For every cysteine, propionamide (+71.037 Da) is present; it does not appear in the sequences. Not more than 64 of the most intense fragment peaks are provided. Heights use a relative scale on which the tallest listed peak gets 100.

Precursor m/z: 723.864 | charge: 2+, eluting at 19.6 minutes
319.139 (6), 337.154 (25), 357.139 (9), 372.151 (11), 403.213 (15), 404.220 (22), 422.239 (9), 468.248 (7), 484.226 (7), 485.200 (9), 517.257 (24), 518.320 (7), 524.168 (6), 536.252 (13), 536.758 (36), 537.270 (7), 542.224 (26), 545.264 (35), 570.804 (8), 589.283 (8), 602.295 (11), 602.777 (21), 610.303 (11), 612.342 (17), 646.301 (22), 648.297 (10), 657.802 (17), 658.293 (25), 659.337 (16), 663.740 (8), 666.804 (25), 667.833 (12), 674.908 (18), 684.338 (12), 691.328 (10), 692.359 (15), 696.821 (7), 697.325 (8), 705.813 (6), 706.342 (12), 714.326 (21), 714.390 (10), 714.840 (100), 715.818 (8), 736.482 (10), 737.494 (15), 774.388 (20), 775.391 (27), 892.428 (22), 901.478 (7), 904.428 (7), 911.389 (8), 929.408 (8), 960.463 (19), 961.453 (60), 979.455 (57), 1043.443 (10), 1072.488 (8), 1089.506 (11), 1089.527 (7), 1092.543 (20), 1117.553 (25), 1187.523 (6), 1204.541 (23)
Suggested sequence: EPQISTTTHYNR - very likely
Modifications: none
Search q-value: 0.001
From protein: Receptor-type tyrosine-protein phosphatase zeta (PTPRZ1, P23471)
Protein positions: 458-469
Fragment ions:
319.139 6 ?
337.154 25 b3-H2O
357.139 9 ?
372.151 11 ?
403.213 15 ?
404.220 22 ?
422.239 9 ?
468.248 7 b4
484.226 7 ?
485.200 9 ?
517.257 24 ?
518.320 7 ?
524.168 6 ?
536.252 13 ?
536.758 36 ?
537.270 7 b5-H2O
542.224 26 ?
545.264 35 ?
570.804 8 ?
589.283 8 y4
602.295 11 y10-NH3²⁺
602.777 21 ?
610.303 11 ?
612.342 17 ?
646.301 22 ?
648.297 10 ?
657.802 17 ?
658.293 25 ?
659.337 16 y11²⁺
663.740 8 ?
666.804 25 ?
667.833 12 ?
674.908 18 ?
684.338 12 ?
691.328 10 ?
692.359 15 ?
696.821 7 ?
697.325 8 ?
705.813 6 ?
706.342 12 ?
714.326 21 ?
714.390 10 ?
714.840 100 precursor-H2O²⁺
715.818 8 ?
736.482 10 ?
737.494 15 ?
774.388 20 ?
775.391 27 ?
892.428 22 y7
901.478 7 ?
904.428 7 ?
911.389 8 ?
929.408 8 ?
960.463 19 ?
961.453 60 y8-H2O
979.455 57 y8
1043.443 10 ?
1072.488 8 ?
1089.506 11 ?
1089.527 7 ?
1092.543 20 y9
1117.553 25 ?
1187.523 6 ?
1204.541 23 ?

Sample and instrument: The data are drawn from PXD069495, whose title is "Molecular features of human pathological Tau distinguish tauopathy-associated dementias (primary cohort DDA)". The sample was obtained from Homo sapiens. Recorded for this sample: material: cerebral cortex; clinical group: Alzheimer disease; extract: sarkosyl-insoluble fraction. Proteins were cut into peptides with trypsin. Acquisition instrument: timsTOF Pro.